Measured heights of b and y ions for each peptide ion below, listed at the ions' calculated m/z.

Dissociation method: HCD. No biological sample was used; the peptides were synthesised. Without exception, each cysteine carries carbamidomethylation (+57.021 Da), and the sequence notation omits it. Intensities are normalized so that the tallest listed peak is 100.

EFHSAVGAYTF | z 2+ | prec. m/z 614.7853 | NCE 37
166.086 100 y(1)
267.134 65 y(2)
277.118 12 b(2)
336.161 2 b(6)++
414.177 51 b(3)
501.209 28 b(4)
572.246 38 b(5)
671.315 31 b(6)
728.336 45 b(7)
799.373 54 b(8)
962.437 9 b(9)

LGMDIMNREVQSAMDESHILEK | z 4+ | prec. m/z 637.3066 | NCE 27
147.113 11 y(1)
171.113 18 b(2)
276.155 5 y(2)
302.153 5 b(3)
389.239 6 y(3)
417.180 16 b(4)
428.232 6 y(7)++
485.746 6 y(8)++
530.264 5 b(5)
530.749 6 b(9)++
551.266 11 y(9)++
580.284 6 b(10)++
586.784 10 y(10)++
591.293 5 y(15)+++
629.307 16 y(16)+++
630.300 23 y(11)++
639.382 6 y(5)
672.987 50 y(17)+++
694.330 10 y(12)++
710.682 26 y(18)+++
726.414 10 y(6)
749.024 53 y(19)+++
792.705 47 y(20)+++
811.712 100 y(21)+++
855.457 13 y(7)
943.457 5 y(16)++
970.484 21 y(8)
1008.977 23 y(17)++
1022.948 8 b(18)++
1060.491 3 b(9)
1065.520 5 y(18)++
1101.525 21 y(9)
1123.033 10 y(19)++
1172.562 6 y(10)
1259.594 10 y(11)

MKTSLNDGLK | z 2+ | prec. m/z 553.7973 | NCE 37
147.113 34 y(1)
260.143 31 b(2)
260.197 6 y(2)
317.218 55 y(3)
361.190 7 b(3)
432.245 20 y(4)
448.222 2 b(4)
488.277 9 y(9)++
546.288 26 y(5)
659.372 18 y(6)
746.404 41 y(7)
790.376 2 b(7)
847.452 100 y(8)
975.547 11 y(9)